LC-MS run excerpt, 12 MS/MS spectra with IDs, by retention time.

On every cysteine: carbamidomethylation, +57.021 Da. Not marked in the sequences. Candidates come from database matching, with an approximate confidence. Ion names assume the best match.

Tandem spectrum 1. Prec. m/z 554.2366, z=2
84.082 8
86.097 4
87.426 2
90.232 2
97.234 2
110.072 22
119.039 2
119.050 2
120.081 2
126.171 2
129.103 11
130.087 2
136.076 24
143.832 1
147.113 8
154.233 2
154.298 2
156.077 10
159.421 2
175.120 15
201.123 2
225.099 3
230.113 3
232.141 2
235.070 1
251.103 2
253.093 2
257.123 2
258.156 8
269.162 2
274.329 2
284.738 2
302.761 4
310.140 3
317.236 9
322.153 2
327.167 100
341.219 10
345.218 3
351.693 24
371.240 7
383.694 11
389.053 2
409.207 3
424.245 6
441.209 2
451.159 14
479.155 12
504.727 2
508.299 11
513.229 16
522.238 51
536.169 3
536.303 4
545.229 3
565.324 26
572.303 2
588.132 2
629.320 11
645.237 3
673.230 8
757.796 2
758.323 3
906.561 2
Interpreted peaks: 86.10: imm L/I | 110.07: imm H | 175.12: y1 | 258.16: y2-CH4SO | 322.15: y2 | 351.69: y6-CH4SO 2+ | 371.24: y3-CH4SO | 383.69: y6 2+ | 409.21: y7-CH4SO 2+ | 441.21: y7 2+ | 451.16: a4 | 479.16: b4 | 508.30: y4-CH4SO | 522.24: precursor-CH4SO 2+ | 536.17: b5 | 545.23: precursor-H2O 2+ | 565.32: y5-CH4SO | 572.30: y4 | 629.32: y5 | 645.24: a6 | 673.23: b6
Candidates, best first:
  [Gln->pyro-Glu]-QDDHGHIM[Oxidation]R: 0.99
Mods: cyclisation to pyroglutamate on the N-terminus and oxidation on M8
Chemical formula: C44H66N16O16S
Theoretical neutral mass: 1106.4563 Da
Protein: Heat shock protein 26 (Hsp26, P02517)
Position in protein: 122-130

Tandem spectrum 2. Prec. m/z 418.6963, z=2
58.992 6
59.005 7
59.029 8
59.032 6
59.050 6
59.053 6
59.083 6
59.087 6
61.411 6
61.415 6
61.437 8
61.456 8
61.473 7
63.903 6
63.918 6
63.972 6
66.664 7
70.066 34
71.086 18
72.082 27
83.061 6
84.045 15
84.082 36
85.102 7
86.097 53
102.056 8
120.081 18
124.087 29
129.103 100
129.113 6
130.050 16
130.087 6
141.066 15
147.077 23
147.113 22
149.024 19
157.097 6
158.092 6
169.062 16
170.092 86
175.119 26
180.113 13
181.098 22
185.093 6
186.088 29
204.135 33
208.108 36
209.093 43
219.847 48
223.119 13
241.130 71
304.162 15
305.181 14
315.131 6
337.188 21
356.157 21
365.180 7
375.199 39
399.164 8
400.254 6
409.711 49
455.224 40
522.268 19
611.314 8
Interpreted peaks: 84.05: imm E-H2O | 102.06: imm E | 120.08: imm F | 129.11: imm R | 158.09: a2 | 169.06: b2-NH3 | 175.12: y1 | 186.09: b2 | 304.16: y2 | 315.13: b3 | 375.20: y3 | 522.27: y4
Candidates, best first:
  ANEFAER: 0.90
Mods: none
Chemical formula: C35H53N11O13
Theoretical neutral mass: 835.3824 Da
Protein: Clathrin heavy chain (Chc, P29742)
Position in protein: 1096-1102

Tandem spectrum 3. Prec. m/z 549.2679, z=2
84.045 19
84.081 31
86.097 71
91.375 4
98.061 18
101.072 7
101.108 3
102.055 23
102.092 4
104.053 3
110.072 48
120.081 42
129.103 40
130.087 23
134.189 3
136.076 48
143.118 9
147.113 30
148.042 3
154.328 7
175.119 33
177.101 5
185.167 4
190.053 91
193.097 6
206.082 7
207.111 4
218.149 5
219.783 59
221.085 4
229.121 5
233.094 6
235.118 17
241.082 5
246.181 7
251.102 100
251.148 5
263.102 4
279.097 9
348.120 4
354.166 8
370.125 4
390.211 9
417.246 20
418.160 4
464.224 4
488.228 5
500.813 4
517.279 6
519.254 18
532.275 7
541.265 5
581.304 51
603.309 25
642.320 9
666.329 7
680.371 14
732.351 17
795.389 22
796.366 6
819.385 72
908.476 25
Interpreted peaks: 84.05: imm E-H2O | 84.08: imm K-NH3 | 86.10: imm L/I | 101.11: imm K | 102.06: imm E | 104.05: imm M | 110.07: imm H | 129.10: y1-H2O | 130.09: y1-NH3 | 147.11: y1 | 190.05: b1 | 218.15: y2 | 354.17: b3-CH4SO | 418.16: b3 | 581.30: y5 | 680.37: y6 | 795.39: y7 | 908.48: y8
Candidates, best first:
  [Acetyl]-M[Oxidation]LDVPHEAK: 0.99
Mods: acetylation on the N-terminus and oxidation on M1
Chemical formula: C47H76N12O16S
Theoretical neutral mass: 1096.5223 Da
Protein: UTP--glucose-1-phosphate uridylyltransferase (Ugp, Q9VSW2)
Position in protein: 1-9
Probable co-eluting peptide: DYSEADLER (2+, m/z 549.24): 175.12: y1 | 279.10: b2 | 417.25: y3 | 532.28: y4 | 603.31: y5 | 732.35: y6 | 819.39: y7

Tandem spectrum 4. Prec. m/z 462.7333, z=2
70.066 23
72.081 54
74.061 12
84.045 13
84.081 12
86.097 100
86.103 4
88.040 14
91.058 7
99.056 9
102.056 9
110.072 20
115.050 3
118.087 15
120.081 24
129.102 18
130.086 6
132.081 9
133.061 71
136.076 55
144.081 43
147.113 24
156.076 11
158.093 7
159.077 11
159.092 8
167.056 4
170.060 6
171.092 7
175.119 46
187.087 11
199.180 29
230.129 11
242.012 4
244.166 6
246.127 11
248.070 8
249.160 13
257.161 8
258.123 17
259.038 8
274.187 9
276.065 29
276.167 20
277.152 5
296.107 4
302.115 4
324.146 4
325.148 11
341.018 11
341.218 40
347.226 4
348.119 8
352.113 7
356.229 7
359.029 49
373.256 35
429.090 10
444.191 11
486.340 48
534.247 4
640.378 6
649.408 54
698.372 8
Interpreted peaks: 72.08: imm V | 86.10: imm L/I | 88.04: a1 | 136.08: imm Y | 158.09: y1-NH3 | 175.12: y1 | 248.07: a2 | 257.16: y2-NH3 | 274.19: y2 | 276.07: b2 | 356.23: y3-NH3 | 373.26: y3 | 486.34: y4 | 649.41: y5
Candidates, best first:
  DCYIVVR: 0.99
Mods: only the fixed ones
Chemical formula: C40H65N11O12S
Theoretical neutral mass: 923.4535 Da
Protein: Ribosomal protein (mRpL36, Q9I7Q9)
Position in protein: 82-88

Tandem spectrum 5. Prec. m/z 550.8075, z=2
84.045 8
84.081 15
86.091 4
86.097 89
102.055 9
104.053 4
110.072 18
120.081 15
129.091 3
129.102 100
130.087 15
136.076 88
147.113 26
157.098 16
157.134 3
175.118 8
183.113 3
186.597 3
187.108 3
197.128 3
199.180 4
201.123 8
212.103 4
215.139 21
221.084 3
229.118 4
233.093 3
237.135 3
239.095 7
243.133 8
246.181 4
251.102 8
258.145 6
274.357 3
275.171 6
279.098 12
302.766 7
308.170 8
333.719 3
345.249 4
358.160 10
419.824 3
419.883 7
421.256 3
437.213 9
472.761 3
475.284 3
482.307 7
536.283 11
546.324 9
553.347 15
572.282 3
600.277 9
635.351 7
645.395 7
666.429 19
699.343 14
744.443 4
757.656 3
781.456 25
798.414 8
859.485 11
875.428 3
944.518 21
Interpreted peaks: 84.08: imm K-NH3 | 86.10: imm L/I | 110.07: imm H | 129.10: a2 | 130.09: y1-NH3 | 136.08: imm Y | 147.11: y1 | 157.10: b2 | 201.12: int. DL-CO | 229.12: int. DL | 237.14: int. HV | 246.18: y2 | 251.10: int. YD-CO | 279.10: int. YD | 308.17: int. AHV | 333.72: y6 2+ | 345.25: y3 | 421.26: int. LAHV | 437.21: int. DLAH | 472.76: y8 2+ | 482.31: y4 | 553.35: y5 | 666.43: y6 | 781.46: y7 | 944.52: y8
Candidates, best first:
  GVYDLAHVVK: 0.99
Mods: none
Chemical formula: C51H81N13O14
Theoretical neutral mass: 1099.6026 Da
Protein: Small ribosomal subunit protein uS12m (tko, P10735)
Position in protein: 128-137
Probable co-eluting peptide: LEDVVASIQK (2+, m/z 551.31): 243.13: b2 | 275.17: y2 | 358.16: b3 | 475.28: y4 | 546.32: y5 | 645.40: y6 | 859.49: y8

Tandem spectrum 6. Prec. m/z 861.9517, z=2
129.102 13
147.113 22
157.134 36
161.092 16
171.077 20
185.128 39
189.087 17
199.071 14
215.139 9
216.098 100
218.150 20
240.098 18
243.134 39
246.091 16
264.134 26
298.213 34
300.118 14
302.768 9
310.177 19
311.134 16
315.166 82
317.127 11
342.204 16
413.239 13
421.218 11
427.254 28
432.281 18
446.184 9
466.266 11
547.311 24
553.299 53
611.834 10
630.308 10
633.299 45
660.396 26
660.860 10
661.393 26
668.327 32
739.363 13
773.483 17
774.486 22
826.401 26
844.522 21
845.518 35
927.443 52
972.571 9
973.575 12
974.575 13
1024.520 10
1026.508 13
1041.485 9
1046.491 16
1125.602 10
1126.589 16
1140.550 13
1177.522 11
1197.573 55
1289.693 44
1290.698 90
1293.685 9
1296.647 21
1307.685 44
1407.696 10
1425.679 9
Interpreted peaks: 129.10: y1-H2O | 147.11: y1 | 157.13: a2 | 185.13: b2 | 298.21: b3 | 310.18: y2 | 315.17: int. NVT | 342.20: int. LEV | 427.25: b4 | 466.27: y4 | 553.30: y5 | 668.33: y6 | 739.36: y7 | 826.40: y8 | 927.44: y9 | 1026.51: y10 | 1140.55: y11 | 1197.57: y12 | 1296.65: y13 | 1425.68: y14
Candidates, best first:
  AILEVGNVTSADSGVYK: 0.99
Mods: none
Chemical formula: C75H123N19O27
Theoretical neutral mass: 1721.8836 Da
Protein: Stretchin-Mlck, isoform R (Strn-Mlck, A1ZA73)
Position in protein: 769-785

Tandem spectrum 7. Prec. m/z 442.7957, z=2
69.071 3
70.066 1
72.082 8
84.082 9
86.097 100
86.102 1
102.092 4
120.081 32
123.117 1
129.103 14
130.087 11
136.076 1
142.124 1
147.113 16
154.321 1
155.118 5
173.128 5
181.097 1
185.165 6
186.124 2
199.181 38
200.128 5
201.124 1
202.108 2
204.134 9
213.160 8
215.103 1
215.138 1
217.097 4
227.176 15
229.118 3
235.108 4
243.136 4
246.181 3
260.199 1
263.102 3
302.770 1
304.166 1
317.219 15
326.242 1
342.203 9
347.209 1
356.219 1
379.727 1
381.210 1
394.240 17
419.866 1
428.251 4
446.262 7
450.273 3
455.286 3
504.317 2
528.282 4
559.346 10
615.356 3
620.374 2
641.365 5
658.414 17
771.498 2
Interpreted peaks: 72.08: imm V | 84.08: imm K-NH3 | 86.10: imm L/I | 129.10: y1-H2O | 130.09: y1-NH3 | 147.11: y1 | 185.17: int. LV-CO | 186.12: y2-H2O | 199.18: a2 | 204.13: y2 | 213.16: int. LV | 215.14: int. LE-CO | 227.18: b2 | 243.14: int. LE | 317.22: y3 | 326.24: b3 | 342.20: int. VLE | 356.22: int. LEL | 428.25: y4-H2O | 446.26: y4 | 455.29: int. LVLE | 559.35: y5 | 658.41: y6 | 771.50: y7
Candidates, best first:
  ILVLELGK: 0.99
Mods: none
Chemical formula: C42H77N9O11
Theoretical neutral mass: 883.5743 Da

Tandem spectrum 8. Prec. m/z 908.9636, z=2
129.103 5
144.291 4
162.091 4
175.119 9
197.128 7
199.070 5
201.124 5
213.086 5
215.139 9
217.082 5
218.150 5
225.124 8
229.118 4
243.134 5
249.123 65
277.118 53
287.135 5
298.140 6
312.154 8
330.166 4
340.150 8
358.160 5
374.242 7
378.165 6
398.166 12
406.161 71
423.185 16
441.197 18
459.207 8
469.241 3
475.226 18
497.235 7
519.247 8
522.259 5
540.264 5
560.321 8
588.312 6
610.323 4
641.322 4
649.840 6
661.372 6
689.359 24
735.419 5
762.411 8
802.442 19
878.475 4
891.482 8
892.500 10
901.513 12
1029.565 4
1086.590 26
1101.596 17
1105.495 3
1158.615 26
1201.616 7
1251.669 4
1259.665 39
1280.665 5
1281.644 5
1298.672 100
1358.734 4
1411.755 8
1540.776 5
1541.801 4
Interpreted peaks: 129.10: y1-H2O | 201.12: y2-NH3 | 215.14: a2 | 218.15: y2 | 225.12: b2-H2O | 243.13: b2 | 330.17: a3 | 340.15: b3-H2O | 358.16: b3 | 374.24: y4 | 441.20: b4-H2O | 459.21: b4 | 540.26: b5-H2O | 560.32: y5 | 641.32: b6-H2O | 661.37: y6 | 762.41: y7 | 1101.60: y10 | 1158.62: y11 | 1259.67: y12 | 1358.73: y13
Candidates, best first:
  ELDTVTGPLETTWGVAK: 0.90
Mods: none
Chemical formula: C81H129N19O28
Theoretical neutral mass: 1815.9254 Da
Protein: LD37516p (Dmel\CG11771, Q9VC06)
Position in protein: 102-118

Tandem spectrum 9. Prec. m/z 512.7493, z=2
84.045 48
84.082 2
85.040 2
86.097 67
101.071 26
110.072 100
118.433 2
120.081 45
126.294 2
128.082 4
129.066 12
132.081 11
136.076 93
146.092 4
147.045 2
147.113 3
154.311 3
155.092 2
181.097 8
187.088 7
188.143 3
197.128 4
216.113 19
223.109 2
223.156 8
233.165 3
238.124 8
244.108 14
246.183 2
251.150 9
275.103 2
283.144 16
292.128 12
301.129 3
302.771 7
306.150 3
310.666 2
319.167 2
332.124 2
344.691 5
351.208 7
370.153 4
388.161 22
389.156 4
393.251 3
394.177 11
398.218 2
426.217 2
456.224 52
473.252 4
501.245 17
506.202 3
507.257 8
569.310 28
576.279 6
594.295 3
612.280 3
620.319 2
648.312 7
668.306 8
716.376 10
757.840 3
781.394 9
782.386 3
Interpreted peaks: 84.08: imm K-NH3 | 86.10: imm L/I | 120.08: imm F | 147.11: y1 | 216.11: a2 | 244.11: b2 | 246.18: y2 | 393.25: y3 | 668.31: y5 | 781.39: y6
Candidates, best first:
  GWLDCFVK: 0.98
Mods: only the fixed ones
Chemical formula: C48H69N11O12S
Theoretical neutral mass: 1023.4848 Da
Protein: RE38146p (Dmel\CG8323, Q7JZE8)
Position in protein: 251-258

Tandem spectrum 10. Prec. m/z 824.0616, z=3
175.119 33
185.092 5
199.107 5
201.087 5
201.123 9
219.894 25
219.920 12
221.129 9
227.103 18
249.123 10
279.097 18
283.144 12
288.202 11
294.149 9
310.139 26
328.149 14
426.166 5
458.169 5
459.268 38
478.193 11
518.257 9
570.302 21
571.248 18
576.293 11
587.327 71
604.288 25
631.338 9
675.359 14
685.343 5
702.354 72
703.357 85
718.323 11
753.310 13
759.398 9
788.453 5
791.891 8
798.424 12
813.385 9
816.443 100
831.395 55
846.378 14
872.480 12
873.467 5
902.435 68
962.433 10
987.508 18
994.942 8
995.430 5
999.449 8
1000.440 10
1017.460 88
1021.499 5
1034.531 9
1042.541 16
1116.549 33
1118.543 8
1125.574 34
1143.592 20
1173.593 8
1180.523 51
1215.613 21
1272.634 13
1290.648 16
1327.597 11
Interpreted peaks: 175.12: y1 | 199.11: int. PE-CO | 201.09: int. AE | 221.13: int. FT-CO | 227.10: int. PE | 249.12: int. FT | 279.10: int. YD | 288.20: y2 | 310.14: int. PET-H2O | 328.15: int. PET | 426.17: int. FYD | 459.27: y4 | 570.30: y5-NH3 | 576.29: a5 | 587.33: y5 | 604.29: b5 | 675.36: a6 | 685.34: b6-H2O | 702.35: y6 | 703.36: b6 | 753.31: int. PETFYD | 798.42: b7-H2O | 813.39: y7-H2O | 816.44: b7 | 831.40: y7 | 902.44: y8 | 999.45: y9-H2O | 1000.44: y9-NH3 | 1017.46: y9 | 1042.54: b9 | 1125.57: b10-H2O | 1143.59: b10 | 1180.52: y10 | 1272.63: b11-H2O | 1290.65: b11 | 1327.60: y11
Candidates, best first:
  AFTFHVLPETFYDAEDQGNLR: 0.99
Mods: none
Chemical formula: C113H160N28O35
Theoretical neutral mass: 2469.1601 Da
Protein: Dystroglycan 1 (Dg, A0A0C4DHF6)
Position in protein: 669-689
Probable co-eluting peptide: LSTEVEDLQLEVDR (2+, m/z 823.42): 201.12: b2 | 518.26: y4 | 631.34: y5 | 759.40: y6 | 872.48: y7 | 987.51: y8 | 1116.55: y9

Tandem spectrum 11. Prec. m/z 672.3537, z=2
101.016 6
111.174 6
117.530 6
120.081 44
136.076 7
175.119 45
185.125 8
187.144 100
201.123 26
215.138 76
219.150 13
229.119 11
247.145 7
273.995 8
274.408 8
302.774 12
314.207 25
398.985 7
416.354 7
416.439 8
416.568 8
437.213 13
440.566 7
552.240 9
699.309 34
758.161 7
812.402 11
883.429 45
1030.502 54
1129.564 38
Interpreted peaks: 120.08: imm F | 175.12: y1 | 187.14: a2 | 215.14: b2 | 219.15: int. VF-CO | 247.15: int. VF | 314.21: b3 | 437.21: y3 | 552.24: y4 | 699.31: y5 | 883.43: y7 | 1030.50: y8 | 1129.56: y9
Candidates, best first:
  TLVFAIFDFDR: 0.99
Mods: none
Chemical formula: C65H94N14O17
Theoretical neutral mass: 1342.6921 Da
Protein: Synaptotagmin 1 (Syt1, P21521)
Position in protein: 275-285

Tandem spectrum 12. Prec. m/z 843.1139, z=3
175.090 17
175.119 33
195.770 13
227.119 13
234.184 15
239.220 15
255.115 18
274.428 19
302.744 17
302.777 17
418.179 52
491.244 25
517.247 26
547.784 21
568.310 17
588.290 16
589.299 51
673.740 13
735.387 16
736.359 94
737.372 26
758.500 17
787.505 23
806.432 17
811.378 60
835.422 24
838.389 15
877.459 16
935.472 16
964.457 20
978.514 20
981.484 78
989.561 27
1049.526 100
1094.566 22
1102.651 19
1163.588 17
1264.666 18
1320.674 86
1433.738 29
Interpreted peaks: 175.12: y1 | 255.12: b4-NH3 2+ | 491.24: b9 2+ | 547.78: b10 2+ | 589.30: y5 | 736.36: y6 | 811.38: b7 | 835.42: y7 | 964.46: b9-NH3 | 981.48: b9 | 1049.53: y9 | 1094.57: b10 | 1264.67: b12 | 1320.67: y12 | 1433.74: y13
Candidates, best first:
  QHM[Oxidation]LADVVAIIGTLDVVFGEIDR: 0.90
Mods: oxidation on M3
Chemical formula: C112H183N29O35S
Theoretical neutral mass: 2526.3152 Da
Protein: Complex I-49kD (ND-49, Q9V4E0)
Position in protein: 446-468

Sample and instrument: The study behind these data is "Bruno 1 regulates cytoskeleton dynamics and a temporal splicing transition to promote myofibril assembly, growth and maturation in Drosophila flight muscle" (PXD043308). The analysed material came from Drosophila melanogaster. The study examines how the CELF family RNA-binding protein Bruno 1 (Bru1) controls myofibril assembly, growth and maturation and a developmental splicing transition in Drosophila indirect flight muscle. Whole-proteome label-free mass spectrometry compared control (w1118) and bru1 mutant (bru1M2) flight muscle at 72 h after puparium formation and in 1-day adults, with 4 biological replicates per genotype, alongside mRNA-Seq. Recorded for this sample: material: flight muscle. Proteins were subjected to digestion with trypsin. The fragmentation method was HCD, and the measurements were made on Q Exactive HF.